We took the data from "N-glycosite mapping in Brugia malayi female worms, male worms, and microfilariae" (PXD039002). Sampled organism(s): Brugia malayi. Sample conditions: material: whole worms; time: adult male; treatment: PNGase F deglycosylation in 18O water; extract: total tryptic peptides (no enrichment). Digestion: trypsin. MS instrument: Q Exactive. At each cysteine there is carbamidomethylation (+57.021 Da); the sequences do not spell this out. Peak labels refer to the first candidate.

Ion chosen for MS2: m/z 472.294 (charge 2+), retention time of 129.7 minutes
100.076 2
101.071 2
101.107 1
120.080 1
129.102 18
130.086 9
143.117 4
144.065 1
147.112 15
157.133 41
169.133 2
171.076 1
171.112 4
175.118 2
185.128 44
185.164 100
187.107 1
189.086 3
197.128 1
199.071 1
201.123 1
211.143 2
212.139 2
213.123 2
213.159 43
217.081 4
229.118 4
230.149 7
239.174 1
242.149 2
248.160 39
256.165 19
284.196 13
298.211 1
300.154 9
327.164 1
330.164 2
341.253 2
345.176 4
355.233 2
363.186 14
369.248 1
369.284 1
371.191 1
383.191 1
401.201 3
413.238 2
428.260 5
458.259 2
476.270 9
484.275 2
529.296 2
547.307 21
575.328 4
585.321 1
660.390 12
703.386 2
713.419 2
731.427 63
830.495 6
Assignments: 147.11: y1 +K; 248.16: y2 +T; 363.19: y3 +D; 476.27: y4 +L; 547.31: y5 +A; 660.39: y6 +I; 731.43: y7 +A; 830.50: y8 +V; 213.16: b2 +LV; 284.20: b3 +A; 129.10: y1-H2O; 130.09: y1-NH3; 230.15: y2-H2O; 345.18: y3-H2O; 458.26: y4-H2O; 529.30: y5-H2O; 713.42: y7-H2O; 185.16: a2; 143.12: internal VA-CO; 157.13: internal AI-CO; 171.11: internal VA; 185.13: internal AI; 189.09: internal DT-CO; 199.07: internal DT-H2O; 201.12: internal LD-CO; 217.08: internal DT; 229.12: internal LD; 256.17: internal AIA; 298.21: internal IAL; 300.15: internal ALD; 330.16: internal LDT; 355.23: internal VAIA; 369.25: internal AIAL; 401.20: internal ALDT; 413.24: internal IALD; 101.11: immonium K
Candidates: {"LVAIALDTK": "99%"}
PTMs: none
Molecular formula: C43H78N10O13
Theoretical neutral mass: 942.5750 Da
Backbone bonds with an ion: 8 of 8
Organism: Brugia malayi
Measured neutral mass: 942.573 Da
Residues the ladder does not order: none